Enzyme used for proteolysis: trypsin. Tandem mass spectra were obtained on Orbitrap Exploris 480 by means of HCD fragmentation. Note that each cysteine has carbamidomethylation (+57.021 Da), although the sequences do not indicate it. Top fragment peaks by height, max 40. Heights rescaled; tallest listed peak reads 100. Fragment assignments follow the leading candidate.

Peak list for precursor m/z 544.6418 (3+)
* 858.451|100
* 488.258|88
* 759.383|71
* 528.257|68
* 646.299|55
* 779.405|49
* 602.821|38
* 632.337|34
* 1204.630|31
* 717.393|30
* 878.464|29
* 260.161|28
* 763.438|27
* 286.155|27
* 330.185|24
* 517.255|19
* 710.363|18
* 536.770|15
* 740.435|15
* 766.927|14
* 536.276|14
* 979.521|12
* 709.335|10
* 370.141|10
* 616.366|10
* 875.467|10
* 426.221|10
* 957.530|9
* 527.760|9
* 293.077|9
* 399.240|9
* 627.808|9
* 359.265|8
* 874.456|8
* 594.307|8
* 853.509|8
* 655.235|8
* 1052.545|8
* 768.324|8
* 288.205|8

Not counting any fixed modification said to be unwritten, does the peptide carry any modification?
None to report.

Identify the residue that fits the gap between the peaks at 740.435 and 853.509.
gap=113.074; residue=leucine or isoleucine (L/I); residue mass=113.084

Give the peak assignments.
[(779.405, "y6"), (602.821, "y10(2+)"), (632.337, "y5"), (1204.630, "y10"), (717.393, "y12(2+)"), (740.435, "b7"), (766.927, "y13(2+)"), (979.521, "y8"), (875.467, "y7-17"), (399.240, "y3-18"), (594.307, "y10-17(2+)"), (853.509, "b8"), (288.205, "y2")]

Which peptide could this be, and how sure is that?
VVTKPQSIFSQELR, secure
Further peaks fit a co-eluting peptide: NPDFQELVK, charge 2, m/z 545.28; its peaks: y3 359.265, y5 616.366, y6 763.438, y7 878.464